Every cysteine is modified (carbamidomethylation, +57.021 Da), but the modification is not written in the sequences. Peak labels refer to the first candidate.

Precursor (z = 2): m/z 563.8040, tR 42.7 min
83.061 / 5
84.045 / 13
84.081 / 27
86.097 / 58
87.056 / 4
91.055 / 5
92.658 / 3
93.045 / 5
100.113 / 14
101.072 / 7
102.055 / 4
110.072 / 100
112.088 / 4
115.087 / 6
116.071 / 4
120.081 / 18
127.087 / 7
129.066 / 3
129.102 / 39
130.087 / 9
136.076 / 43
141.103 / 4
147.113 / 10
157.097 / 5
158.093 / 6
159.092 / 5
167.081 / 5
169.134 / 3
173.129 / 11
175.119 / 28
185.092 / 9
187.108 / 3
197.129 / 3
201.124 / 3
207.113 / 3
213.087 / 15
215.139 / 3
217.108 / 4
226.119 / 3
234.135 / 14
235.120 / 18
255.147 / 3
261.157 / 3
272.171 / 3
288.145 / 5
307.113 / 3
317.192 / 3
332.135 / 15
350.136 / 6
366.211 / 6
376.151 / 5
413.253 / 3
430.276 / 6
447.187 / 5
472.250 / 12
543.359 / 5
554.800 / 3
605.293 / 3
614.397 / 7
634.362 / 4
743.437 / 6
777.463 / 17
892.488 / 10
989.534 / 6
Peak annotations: {"y1 +R": 175.119, "y3 +AA": 317.192, "y4 +L": 430.276, "y5 +I": 543.359, "y6 +A": 614.397, "y7 +Y": 777.463, "y8 +D": 892.488, "y9 +P": 989.534, "b2 +HP": 235.120, "y1-NH3": 158.093, "y4-NH3": 413.253, "b2-H2O": 217.108, "b3-H2O": 332.135, "p-H2O^2": 554.800, "internal-PD-CO": 185.092, "internal-PD": 213.087, "internal-DYA": 350.136, "internal-PDY": 376.151, "internal-PDYA": 447.187, "imm L/I": 86.097, "imm H": 110.072, "imm R-NH3": 112.088, "imm Y": 136.076}
Best match: HPDYAILAAR
Certainty: firm, 99%
Molecular formula: C51H79N15O14
Mass error: +0.3 ppm
Matched intensity: 56%
Cleavages seen: 8 of 9
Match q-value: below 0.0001
Protein match: Ribonucleoside-diphosphate reductase large subunit (RRM1, P23921)
Taxon: Homo sapiens
Precursor neutral mass: 1125.593 Da
Order not shown by the fragments: none

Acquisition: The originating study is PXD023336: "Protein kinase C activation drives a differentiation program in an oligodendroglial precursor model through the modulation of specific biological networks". The sample material stems from Homo sapiens. Experimental condition: strain: MO3.13 oligodendroglial cell line; material: cells; treatment: untreated control; medium: DMEM high glucose with 10% FBS. Proteolysis: trypsin. MS/MS on Q Exactive, fragmentation by HCD.